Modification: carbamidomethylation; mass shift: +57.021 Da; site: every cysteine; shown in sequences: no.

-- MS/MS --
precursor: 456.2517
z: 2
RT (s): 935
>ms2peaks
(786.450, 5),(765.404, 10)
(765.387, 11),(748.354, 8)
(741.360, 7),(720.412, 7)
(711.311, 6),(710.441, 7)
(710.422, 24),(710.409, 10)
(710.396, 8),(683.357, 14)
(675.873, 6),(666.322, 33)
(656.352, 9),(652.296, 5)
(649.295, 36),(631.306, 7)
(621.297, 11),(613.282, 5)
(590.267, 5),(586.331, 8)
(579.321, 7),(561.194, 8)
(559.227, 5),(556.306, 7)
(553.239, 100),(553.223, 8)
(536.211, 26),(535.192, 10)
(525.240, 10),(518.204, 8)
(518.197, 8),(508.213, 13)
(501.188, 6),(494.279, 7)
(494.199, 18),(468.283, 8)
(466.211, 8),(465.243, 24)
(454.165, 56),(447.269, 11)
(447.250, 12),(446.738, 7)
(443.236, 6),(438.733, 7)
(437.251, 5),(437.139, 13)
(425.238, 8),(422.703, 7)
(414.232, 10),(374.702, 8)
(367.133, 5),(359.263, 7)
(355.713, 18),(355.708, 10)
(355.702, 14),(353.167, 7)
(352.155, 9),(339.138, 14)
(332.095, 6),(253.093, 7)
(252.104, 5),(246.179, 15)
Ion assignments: y2 = 246.179; y3 = 359.263; y6 = 710.422; y6^2 = 355.713; b3 = 339.138; b4 = 454.165; b5 = 553.239; b6 = 666.322; b7 = 765.387; b4-17 = 437.139; b5-17 = 536.211; b6-17 = 649.295; b7-17 = 748.354; a5 = 525.240; precursor-18^2 = 447.250; int(HD) = 253.093; int(NHD) = 367.133; int(HDVI) = 465.243
Call: SNHDVIVK (prob. 99%)
Elemental formula: C39H66N12O13
Precursor error: +1.8 ppm
Explained intensity: 53%
From protein: Helicase ATP-binding domain-containing protein (NEF87_001046, A0ABY6HQD2)
Taxon: Candidatus Lokiarchaeum

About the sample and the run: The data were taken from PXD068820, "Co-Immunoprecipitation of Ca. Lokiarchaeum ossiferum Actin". The sample was prepared from Candidatus Lokiarchaeum ossiferum. Sample conditions: material: formaldehyde-crosslinked cell lysate; treatment: anti-Lokiactin antibody pull-down; extract: immunoprecipitation, on-bead digest. Digestion protease: trypsin. The experiment used timsTOF HT as its mass spectrometer.